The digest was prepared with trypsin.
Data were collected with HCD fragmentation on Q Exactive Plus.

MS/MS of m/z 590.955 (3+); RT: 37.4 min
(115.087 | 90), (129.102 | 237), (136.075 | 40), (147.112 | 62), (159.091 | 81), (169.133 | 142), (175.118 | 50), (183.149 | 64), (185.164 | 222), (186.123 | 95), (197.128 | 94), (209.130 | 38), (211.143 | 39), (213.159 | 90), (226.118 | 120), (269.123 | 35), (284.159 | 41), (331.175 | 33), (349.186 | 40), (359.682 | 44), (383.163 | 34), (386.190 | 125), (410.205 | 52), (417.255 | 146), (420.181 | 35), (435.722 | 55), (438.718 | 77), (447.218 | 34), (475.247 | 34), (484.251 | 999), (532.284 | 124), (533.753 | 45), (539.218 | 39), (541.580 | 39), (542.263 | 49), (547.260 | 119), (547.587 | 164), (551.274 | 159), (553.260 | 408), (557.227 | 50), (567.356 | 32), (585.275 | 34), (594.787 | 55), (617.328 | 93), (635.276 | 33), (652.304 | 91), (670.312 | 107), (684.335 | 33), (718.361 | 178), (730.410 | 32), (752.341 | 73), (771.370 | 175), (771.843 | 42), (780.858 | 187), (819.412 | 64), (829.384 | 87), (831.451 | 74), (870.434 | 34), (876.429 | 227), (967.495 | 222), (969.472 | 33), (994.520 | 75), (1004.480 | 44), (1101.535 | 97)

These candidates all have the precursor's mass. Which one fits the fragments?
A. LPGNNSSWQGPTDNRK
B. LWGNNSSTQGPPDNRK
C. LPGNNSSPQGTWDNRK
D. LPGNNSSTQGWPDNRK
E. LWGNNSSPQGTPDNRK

Answer: C (LPGNNSSPQGTWDNRK). The counts of b and y ions that match are 12 for A, 6 for B, 19 for C, 13 for D and 6 for E.

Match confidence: 99%
Fragment matches: {"y1": 147.11, "y3": 417.26, "y3(2+)": 209.13, "y4": 532.28, "y5": 718.36, "y5(2+)": 359.68, "y6": 819.41, "y6(2+)": 410.21, "y7": 876.43, "y7(2+)": 438.72, "y8": 1004.48, "y9": 1101.54, "y9(2+)": 551.27, "y10(2+)": 594.79, "y13(2+)": 752.34, "y14(2+)": 780.86, "y15(2+)": 829.38, "y15(3+)": 553.26, "b2": 211.14, "b7": 670.31, "y1-H2O": 129.10, "y9-H2O(2+)": 542.26, "y14-H2O(2+)": 771.84, "b7-H2O": 652.30, "a2": 183.15, "precursor-NH3(3+)": 585.28, "int(PGN)": 269.12, "int(PGNN)": 383.16, "int(PGNNSS)": 557.23, "W immonium": 159.09}